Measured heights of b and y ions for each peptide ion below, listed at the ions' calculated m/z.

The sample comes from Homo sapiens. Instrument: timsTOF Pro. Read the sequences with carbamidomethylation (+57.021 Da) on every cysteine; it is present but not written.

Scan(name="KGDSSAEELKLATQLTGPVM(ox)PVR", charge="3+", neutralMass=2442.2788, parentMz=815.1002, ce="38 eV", peakList=[(371.240, 56, "y3"), (388.183, 87, "b4"), (436.737, 77, "y8++"), (518.276, 38, "y4"), (523.262, 100, "b10++"), (579.804, 43, "b11++"), (607.832, 88, "y11++"), (615.322, 64, "b12++"), (665.846, 76, "b13++"), (714.397, 29, "y6"), (729.875, 49, "b14++"), (771.418, 56, "y7"), (786.417, 75, "b15++"), (804.337, 46, "b8"), (865.452, 58, "b17++"), (872.466, 49, "y8"), (885.003, 81, "y16++"), (917.421, 39, "b9"), (963.513, 6, "b19++"), (985.550, 17, "y9"), (1113.609, 42, "y10"), (1135.091, 67, "b22++"), (1158.600, 61, "b11"), (1214.656, 37, "y11"), (1285.693, 56, "y12")])

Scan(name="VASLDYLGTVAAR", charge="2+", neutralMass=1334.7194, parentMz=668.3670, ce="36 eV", peakList=[(258.145, 71, "b3"), (371.229, 36, "b4"), (486.256, 40, "b5"), (517.309, 27, "y5"), (574.331, 63, "y6"), (649.319, 19, "b6"), (687.415, 100, "y7"), (850.478, 38, "y8"), (965.505, 33, "y9"), (1078.589, 35, "y10"), (1165.621, 30, "y11"), (1236.658, 26, "y12")])

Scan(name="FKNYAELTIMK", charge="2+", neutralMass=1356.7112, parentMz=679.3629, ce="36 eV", peakList=[(390.214, 100, "b3"), (553.277, 65, "b4"), (624.314, 48, "b5"), (734.412, 58, "y6"), (968.512, 11, "y8"), (1082.555, 80, "y9"), (1211.613, 49, "b10")])

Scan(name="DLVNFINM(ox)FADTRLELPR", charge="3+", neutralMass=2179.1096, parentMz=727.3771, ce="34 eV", peakList=[(535.801, 92, "y9++"), (609.336, 83, "y10++"), (627.382, 84, "y5"), (926.972, 55, "y15++"), (954.980, 34, "b16++"), (976.507, 100, "y16++"), (1070.595, 60, "y9")])

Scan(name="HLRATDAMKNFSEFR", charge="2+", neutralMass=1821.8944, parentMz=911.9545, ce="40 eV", peakList=[(538.262, 100, "y4"), (799.373, 46, "y6"), (896.441, 17, "b8"), (927.468, 91, "y7"), (1058.509, 36, "y8"), (1285.647, 41, "b11")])

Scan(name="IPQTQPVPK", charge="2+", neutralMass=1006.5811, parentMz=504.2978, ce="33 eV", peakList=[(244.166, 100, "y2"), (343.234, 74, "y3"), (440.287, 11, "y4"), (568.309, 51, "b5"), (568.345, 80, "y5"), (665.362, 80, "b6")])

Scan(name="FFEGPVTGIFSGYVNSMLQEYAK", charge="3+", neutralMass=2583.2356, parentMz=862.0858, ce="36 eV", peakList=[(295.144, 74, "b2"), (319.661, 75, "y5++"), (381.213, 68, "y3"), (424.187, 48, "b3"), (481.208, 49, "b4"), (510.256, 49, "y4"), (591.795, 59, "y10++"), (638.314, 100, "y5"), (751.398, 46, "y6"), (778.377, 23, "b7"), (818.887, 73, "y14++"), (835.398, 57, "b8"), (882.439, 46, "y7"), (948.483, 19, "b9"), (969.471, 51, "y8"), (1083.514, 42, "y9"), (1182.582, 20, "y10"), (1182.583, 19, "b11"), (1239.604, 56, "b12"), (1345.646, 21, "y11"), (1402.667, 36, "y12")])

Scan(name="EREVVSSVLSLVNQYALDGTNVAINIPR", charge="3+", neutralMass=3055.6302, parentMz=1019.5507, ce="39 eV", peakList=[(886.463, 100, "b8"), (896.531, 71, "y8"), (1054.600, 85, "y10"), (1298.731, 70, "b12"), (1336.698, 68, "b25++"), (1353.749, 55, "y13"), (1412.774, 41, "b13")])

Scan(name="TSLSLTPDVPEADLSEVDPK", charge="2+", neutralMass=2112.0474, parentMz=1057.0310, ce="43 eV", peakList=[(389.203, 100, "b4"), (502.287, 33, "b5"), (603.335, 60, "b6"), (902.447, 27, "y8"), (914.483, 61, "b9"), (1199.579, 75, "y11"), (1510.727, 72, "y14")])